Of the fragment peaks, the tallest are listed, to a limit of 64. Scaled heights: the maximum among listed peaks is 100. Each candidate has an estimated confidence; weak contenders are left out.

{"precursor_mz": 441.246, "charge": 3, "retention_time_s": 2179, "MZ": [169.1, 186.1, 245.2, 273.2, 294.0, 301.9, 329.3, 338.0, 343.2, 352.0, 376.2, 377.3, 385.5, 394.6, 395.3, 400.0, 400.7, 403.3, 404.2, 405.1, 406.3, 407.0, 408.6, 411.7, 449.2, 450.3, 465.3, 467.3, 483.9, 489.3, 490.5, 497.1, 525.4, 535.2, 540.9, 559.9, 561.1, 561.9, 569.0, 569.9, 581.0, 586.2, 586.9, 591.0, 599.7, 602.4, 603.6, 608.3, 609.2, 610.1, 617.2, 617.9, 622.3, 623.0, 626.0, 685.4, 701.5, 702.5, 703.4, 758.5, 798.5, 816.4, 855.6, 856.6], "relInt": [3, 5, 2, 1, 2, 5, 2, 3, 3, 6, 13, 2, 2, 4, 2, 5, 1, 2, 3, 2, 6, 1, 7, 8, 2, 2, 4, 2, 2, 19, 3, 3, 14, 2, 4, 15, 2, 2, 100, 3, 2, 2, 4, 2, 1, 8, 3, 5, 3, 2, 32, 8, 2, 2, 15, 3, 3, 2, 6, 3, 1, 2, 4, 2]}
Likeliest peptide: ANSGHPGVILSAAK
Confidence: 99%
Modified residues: none
Chemical formula: C57H96N18O18
Calculated monoisotopic mass: 1320.7150 Da
Backbone bonds with an ion: 9 of 13
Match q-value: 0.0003
Protein's organism: Mesomycoplasma hyopneumoniae
Neutral mass: 1320.716 Da
Explained peaks:
  169.1 b(2)-NH3
  186.1 b(2)
  376.2 y(4)
  377.3 y(4) iso1
  411.7 y(13)-H2O^3
  449.2 b(5)-H2O
  489.3 y(5)
  490.5 y(5) iso1
  525.4 y(11)^2
  559.9 y(12)-H2O^2
  569.0 y(12)^2
  602.4 y(6)
  603.6 y(6) iso1
  626.0 y(13)^2
  701.5 y(7)
  703.4 b(8)-NH3
  758.5 y(8)
  816.4 b(9)-NH3
  855.6 y(9)
  856.6 y(9) iso1

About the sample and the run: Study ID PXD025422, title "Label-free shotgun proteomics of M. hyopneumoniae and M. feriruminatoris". Organisms in this study: Mesomycoplasma hyopneumoniae 232 and Mycoplasma feriruminatoris. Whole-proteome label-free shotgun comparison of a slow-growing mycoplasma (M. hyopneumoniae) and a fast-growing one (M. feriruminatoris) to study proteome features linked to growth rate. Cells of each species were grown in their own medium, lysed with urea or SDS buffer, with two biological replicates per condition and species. Conditions of this sample: strain: 232; material: cells; medium: Hayflick medium without glucose with 0.5% sodium pyruvate; time: 48 h growth. Digestion was done with trypsin. Spectra were acquired by CID fragmentation; the instrument was LTQ Orbitrap Velos. Fragment tolerance: 0.5 m/z.